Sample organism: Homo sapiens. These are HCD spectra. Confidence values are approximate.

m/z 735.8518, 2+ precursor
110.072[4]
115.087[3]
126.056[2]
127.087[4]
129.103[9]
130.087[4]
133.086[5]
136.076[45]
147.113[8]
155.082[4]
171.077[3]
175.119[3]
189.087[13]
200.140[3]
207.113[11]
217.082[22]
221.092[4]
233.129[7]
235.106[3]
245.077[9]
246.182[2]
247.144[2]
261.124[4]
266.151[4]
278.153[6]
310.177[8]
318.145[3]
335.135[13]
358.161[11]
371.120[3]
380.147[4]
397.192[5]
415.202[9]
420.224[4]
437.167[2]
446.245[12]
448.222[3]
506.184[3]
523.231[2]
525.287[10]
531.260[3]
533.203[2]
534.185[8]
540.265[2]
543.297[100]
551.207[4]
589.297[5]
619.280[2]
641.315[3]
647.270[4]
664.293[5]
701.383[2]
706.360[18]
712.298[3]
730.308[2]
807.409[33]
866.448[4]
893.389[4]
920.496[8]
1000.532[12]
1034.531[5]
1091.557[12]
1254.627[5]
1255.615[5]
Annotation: 147.113 y1 +K | 278.153 y2 +M | 446.245 y4 +PA | 543.297 y5 +P | 706.360 y6 +Y | 807.409 y7 +T | 920.496 y8 +I | 1034.531 y9 +N | 1091.557 y10 +G | 1254.627 y11 +Y | 217.082 b2 +SE | 380.147 b3 +Y | 437.167 b4 +G | 551.207 b5 +N | 664.293 b6 +I | 129.103 y1-H2O | 130.087 y1-NH3 | 261.124 y2-NH3 | 533.203 b5-H2O | 534.185 b5-NH3 | 647.270 b6-NH3 | 189.087 a2 | 221.092 internal YG | 266.151 internal PPA | 335.135 internal YGN | 397.192 internal PPAM | 448.222 internal YGNI | 136.076 imm. Y
Candidates, best first: {"SEYGNITYPPAMK": 0.99}
Calculated mass: 1469.6861 Da; Precursor mass error: +2.0 ppm; Matched intensity: 69%; Backbone bonds with an ion: 10 of 12; From protein: Tyrosine-protein phosphatase non-receptor type 6 (PTPN6, P29350); Protein's organism: Homo sapiens; Precursor neutral mass: 1469.689 Da; Order taken from the database: S1-E2, P10-A11